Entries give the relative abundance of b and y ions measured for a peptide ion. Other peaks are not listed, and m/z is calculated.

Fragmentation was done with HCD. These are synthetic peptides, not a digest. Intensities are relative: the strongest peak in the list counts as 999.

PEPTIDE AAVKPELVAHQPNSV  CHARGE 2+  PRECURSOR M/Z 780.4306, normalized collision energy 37
1318.711 = 50 "y12"
1190.616 = 599 "y11"
1144.647 = 210 "b11"
1093.564 = 40 "y10"
1016.589 = 200 "b10"
964.521 = 60 "y9"
879.530 = 330 "b9"
851.437 = 70 "y8"
808.493 = 110 "b8"
752.369 = 170 "y7"
709.424 = 120 "b7"
681.331 = 280 "y6"
659.859 = 70 "y12(2+)"
596.340 = 60 "b6"
572.827 = 100 "b11(2+)"
544.273 = 150 "y5"
508.798 = 110 "b10(2+)"
467.298 = 50 "b5"
440.269 = 40 "b9(2+)"
416.214 = 999 "y4"
370.245 = 60 "b4"
319.161 = 170 "y3"
242.150 = 280 "b3"
205.118 = 110 "y2"
143.081 = 410 "b2"
118.086 = 20 "y1"

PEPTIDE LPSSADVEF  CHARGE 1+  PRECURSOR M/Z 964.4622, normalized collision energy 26
851.378 = 340 "y8"
799.383 = 989 "b8"
670.341 = 999 "b7"
667.293 = 50 "y6"
580.261 = 10 "y5"
571.272 = 819 "b6"
509.224 = 20 "y4"
456.245 = 220 "b5"
385.208 = 90 "b4"
298.176 = 60 "b3"
295.129 = 30 "y2"
211.144 = 90 "b2"

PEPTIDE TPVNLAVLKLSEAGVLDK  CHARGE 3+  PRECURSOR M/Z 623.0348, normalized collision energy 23
931.509 = 250 "y9"
834.998 = 999 "y16(2+)"
818.425 = 500 "y8"
785.464 = 749 "y15(2+)"
728.443 = 250 "y14(2+)"
671.901 = 500 "y13(2+)"

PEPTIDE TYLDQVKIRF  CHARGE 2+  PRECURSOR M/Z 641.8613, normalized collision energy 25
1181.668 = 20 "y9"
1018.604 = 669 "y8"
961.535 = 140 "b8"
905.520 = 689 "y7"
848.451 = 20 "b7"
790.493 = 340 "y6"
720.356 = 160 "b6"
662.435 = 270 "y5"
621.288 = 100 "b5"
591.338 = 350 "y9(2+)"
563.366 = 390 "y4"
559.322 = 460 "b9(2+)"
509.806 = 999 "y8(2+)"
493.229 = 170 "b4"
453.264 = 210 "y7(2+)"
435.271 = 250 "y3"
395.750 = 90 "y6(2+)"
378.202 = 140 "b3"
322.187 = 260 "y2"
265.118 = 779 "b2"
166.086 = 130 "y1"